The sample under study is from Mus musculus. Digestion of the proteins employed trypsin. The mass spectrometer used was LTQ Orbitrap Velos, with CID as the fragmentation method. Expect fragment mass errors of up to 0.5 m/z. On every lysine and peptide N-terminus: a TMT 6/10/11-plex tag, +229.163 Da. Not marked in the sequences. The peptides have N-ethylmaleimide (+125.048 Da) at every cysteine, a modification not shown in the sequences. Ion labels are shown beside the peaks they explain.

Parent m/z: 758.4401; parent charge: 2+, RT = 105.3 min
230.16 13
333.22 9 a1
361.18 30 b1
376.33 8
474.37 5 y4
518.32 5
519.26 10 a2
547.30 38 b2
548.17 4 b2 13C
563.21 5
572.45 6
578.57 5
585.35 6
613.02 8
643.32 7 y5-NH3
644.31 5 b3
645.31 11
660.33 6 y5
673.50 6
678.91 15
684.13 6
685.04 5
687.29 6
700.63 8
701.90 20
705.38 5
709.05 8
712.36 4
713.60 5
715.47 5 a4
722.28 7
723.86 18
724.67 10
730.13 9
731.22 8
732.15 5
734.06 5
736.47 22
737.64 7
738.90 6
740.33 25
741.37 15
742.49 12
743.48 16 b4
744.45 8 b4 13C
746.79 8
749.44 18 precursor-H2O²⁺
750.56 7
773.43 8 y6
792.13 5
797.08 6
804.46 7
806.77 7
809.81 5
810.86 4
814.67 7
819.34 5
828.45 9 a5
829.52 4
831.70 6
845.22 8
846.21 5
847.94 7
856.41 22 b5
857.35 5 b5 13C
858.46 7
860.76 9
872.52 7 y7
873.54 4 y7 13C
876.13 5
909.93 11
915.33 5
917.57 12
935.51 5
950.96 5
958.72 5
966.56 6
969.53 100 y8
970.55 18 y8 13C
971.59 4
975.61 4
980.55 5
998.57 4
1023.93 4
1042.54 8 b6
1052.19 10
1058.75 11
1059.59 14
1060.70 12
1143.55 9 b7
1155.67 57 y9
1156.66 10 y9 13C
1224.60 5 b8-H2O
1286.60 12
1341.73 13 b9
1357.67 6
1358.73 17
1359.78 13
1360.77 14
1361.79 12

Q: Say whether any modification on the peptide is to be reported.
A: No, none.

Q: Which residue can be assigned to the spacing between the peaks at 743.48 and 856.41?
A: A residue mass of 113.08, that of leucine or isoleucine (L/I), matches the observed gap of 112.93.

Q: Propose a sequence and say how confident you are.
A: MWPVLWTVVR (prob. 99%)